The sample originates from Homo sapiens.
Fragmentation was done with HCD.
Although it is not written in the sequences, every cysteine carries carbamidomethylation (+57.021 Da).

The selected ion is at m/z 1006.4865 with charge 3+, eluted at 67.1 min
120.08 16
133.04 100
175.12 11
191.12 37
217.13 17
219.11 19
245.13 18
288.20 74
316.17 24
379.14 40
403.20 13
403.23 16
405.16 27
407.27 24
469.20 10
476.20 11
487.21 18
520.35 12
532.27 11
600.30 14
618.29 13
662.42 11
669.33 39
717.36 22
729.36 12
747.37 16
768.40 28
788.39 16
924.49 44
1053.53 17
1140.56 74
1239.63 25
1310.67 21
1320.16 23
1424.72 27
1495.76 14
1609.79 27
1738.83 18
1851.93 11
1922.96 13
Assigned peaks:
m/z 175.12: y1+
m/z 288.20: y2+
m/z 403.23: y3+
m/z 532.27: y4+
m/z 669.33: y5+
m/z 768.40: y6+
m/z 924.49: y8+
m/z 1053.53: y9+
m/z 1140.56: y10+
m/z 1239.63: y11+
m/z 1310.67: y12+
m/z 1424.72: y13+
m/z 1495.76: y14+
m/z 1609.79: y15+
m/z 1738.83: y16+
m/z 1851.93: y17+
m/z 1922.96: y18+
m/z 1320.16: y25++
m/z 219.11: b2+
m/z 379.14: b3+
m/z 476.20: b4+
m/z 191.12: a2+
m/z 217.13: internal PF-CO
m/z 245.13: internal PF
m/z 316.17: internal PFA
m/z 403.20: internal PFAS
m/z 405.16: internal FCP
m/z 618.29: internal PFASSQ
m/z 120.08: imm(F)
m/z 133.04: imm(C(cam))
Leading candidate: AFCPFASSQVALENANAVSEGVVHEDLR (prob. 0.99)
Elemental formula: C130H201N37O44S
Error: +0.9 ppm
Matched intensity: 84%
Measured neutral mass: 3016.438 Da
Order taken from the database: A1-F2, F5-V10, G21-V22